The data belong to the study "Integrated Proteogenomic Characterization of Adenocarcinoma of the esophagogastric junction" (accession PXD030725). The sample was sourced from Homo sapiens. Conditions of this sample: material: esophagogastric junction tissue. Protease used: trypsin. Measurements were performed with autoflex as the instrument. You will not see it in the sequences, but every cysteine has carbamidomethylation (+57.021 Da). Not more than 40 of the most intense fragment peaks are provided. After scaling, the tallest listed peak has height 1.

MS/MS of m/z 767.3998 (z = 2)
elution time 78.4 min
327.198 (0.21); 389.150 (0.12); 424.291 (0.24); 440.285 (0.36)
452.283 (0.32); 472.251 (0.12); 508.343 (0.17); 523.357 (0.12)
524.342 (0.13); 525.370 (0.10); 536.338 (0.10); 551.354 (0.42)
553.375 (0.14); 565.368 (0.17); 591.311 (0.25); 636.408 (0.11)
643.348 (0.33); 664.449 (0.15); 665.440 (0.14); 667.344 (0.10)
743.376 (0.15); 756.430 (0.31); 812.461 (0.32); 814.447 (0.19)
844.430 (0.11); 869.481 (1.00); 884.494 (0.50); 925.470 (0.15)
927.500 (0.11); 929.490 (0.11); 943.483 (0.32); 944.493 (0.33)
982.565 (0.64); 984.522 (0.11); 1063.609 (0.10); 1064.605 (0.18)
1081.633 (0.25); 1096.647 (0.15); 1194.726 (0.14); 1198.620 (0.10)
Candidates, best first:
#1 VLVQTLCEPASIGF (prob. 85%)
Molecular formula: C69H112N16O21S
Calculated monoisotopic mass: 1532.7909 Da
Protein: DNA-dependent protein kinase catalytic subunit (PRKDC, P78527)
Species: Homo sapiens
Termini: one end was not made by the enzyme
Order taken from the database: V1-Q4, T5-C7, P9-S11, I12-F14
Ion assignments:
440.285  b4
591.311  y6
636.408  b6-H2O
814.447  b7
925.470  b8-H2O
943.483  b8
944.493  b8 isotope
1198.620  b11